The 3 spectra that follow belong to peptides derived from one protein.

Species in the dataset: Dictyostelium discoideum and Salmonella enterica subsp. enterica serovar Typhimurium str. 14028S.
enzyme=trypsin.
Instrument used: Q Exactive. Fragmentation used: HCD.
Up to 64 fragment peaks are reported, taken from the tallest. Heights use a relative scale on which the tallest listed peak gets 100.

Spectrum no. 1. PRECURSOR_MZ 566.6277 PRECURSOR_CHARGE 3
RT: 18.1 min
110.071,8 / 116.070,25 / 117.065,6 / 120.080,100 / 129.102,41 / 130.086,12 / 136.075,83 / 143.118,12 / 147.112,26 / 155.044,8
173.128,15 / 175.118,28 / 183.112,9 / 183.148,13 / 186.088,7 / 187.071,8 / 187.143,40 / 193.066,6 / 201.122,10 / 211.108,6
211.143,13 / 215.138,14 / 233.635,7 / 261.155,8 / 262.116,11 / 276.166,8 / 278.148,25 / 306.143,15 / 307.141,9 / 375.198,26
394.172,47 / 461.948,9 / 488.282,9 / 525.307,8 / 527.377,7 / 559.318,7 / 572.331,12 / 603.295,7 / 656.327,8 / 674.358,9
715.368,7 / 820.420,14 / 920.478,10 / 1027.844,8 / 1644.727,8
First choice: TILC(+57.02)NIYFNAINNK
Confidence in the match: secure
Ions assigned: 147.112 is y1 | 261.155 is y2 | 375.198 is y3 | 488.282 is y4 | 559.318 is y5 | 820.420 is y7 | 215.138 is b2 | 715.368 is b6 | 129.102 is y1-H2O | 130.086 is y1-NH3 | 656.327 is y6-NH3 | 187.143 is a2 | 186.088 is int NA | 262.116 is int FN | 120.080 is Imm-F | 136.075 is Imm-Y

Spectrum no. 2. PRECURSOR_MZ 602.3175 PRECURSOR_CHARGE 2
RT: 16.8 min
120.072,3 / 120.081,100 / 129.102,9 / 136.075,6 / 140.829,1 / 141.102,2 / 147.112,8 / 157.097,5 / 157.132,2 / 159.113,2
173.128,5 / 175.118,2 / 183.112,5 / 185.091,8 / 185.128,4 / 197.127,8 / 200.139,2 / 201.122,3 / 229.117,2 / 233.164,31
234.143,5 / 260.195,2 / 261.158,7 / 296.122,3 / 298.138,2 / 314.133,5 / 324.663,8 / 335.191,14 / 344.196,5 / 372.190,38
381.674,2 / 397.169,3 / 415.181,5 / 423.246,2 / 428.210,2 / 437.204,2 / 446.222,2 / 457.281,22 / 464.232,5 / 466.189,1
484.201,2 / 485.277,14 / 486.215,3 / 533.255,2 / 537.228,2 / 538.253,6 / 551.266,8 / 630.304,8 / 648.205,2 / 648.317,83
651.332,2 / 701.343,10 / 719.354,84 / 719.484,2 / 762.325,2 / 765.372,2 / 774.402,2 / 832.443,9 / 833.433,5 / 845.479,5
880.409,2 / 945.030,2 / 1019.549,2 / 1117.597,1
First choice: (-17.03)-QIFIAPSETSK
Confidence in the match: secure
Ions assigned: 147.112 is y1 | 234.143 is y2 | 335.191 is y3 | 464.232 is y4 | 551.266 is y5 | 648.317 is y6 | 324.663 is y6 2+ | 719.354 is y7 | 832.443 is y8 | 372.190 is b3 | 485.277 is b4 | 129.102 is y1-H2O | 446.222 is y4-H2O | 533.255 is y5-H2O | 630.304 is y6-H2O | 701.343 is y7-H2O | 197.127 is a2 | 344.196 is a3 | 457.281 is a4 | 157.097 is int PS-CO | 157.132 is int IA-CO | 185.091 is int PS | 185.128 is int IA | 233.164 is int IF-CO | 261.158 is int IF | 296.122 is int PSE-H2O | 314.133 is int PSE | 415.181 is int PSET | 120.081 is Imm-F

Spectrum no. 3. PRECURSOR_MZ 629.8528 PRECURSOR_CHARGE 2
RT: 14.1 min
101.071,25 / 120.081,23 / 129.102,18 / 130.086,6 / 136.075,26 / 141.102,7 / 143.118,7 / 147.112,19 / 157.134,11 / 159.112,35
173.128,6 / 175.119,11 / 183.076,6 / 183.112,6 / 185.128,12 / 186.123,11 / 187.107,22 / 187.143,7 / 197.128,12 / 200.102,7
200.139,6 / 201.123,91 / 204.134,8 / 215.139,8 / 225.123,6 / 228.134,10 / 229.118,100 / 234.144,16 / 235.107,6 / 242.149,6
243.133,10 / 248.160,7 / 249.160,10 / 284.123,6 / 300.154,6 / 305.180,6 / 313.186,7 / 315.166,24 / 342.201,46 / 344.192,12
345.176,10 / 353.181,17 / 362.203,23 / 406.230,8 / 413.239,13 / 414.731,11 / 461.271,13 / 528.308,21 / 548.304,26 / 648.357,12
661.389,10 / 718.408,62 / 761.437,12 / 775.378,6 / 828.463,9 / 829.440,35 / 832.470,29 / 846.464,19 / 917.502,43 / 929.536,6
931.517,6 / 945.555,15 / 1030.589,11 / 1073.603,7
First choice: DLLAQGLSVQSK
Confidence in the match: secure
Ions assigned: 147.112 is y1 | 234.144 is y2 | 362.203 is y3 | 461.271 is y4 | 548.304 is y5 | 661.389 is y6 | 718.408 is y7 | 846.464 is y8 | 917.502 is y9 | 1030.589 is y10 | 229.118 is b2 | 342.201 is b3 | 413.239 is b4 | 129.102 is y1-H2O | 130.086 is y1-NH3 | 344.192 is y3-H2O | 345.176 is y3-NH3 | 828.463 is y8-H2O | 829.440 is y8-NH3 | 414.731 is y8-H2O 2+ | 201.123 is a2 | 157.134 is int LA-CO | 159.112 is int SV-CO | 185.128 is int LA | 187.107 is int SV | 200.102 is int AQ | 200.139 is int VQ-CO | 228.134 is int VQ | 313.186 is int LAQ | 315.166 is int SVQ | 101.071 is Imm-Q

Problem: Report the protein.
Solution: Eukaryotic translation initiation factor 3 subunit C (eif3C, Q54X97, Dictyostelium discoideum).

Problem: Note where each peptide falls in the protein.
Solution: TILCNIYFNAINNK (539-552), DLLAQGLSVQSK (613-624), QIFIAPSETSK (693-703).

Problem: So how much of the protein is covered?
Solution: Covered residues: 37/936 (4%).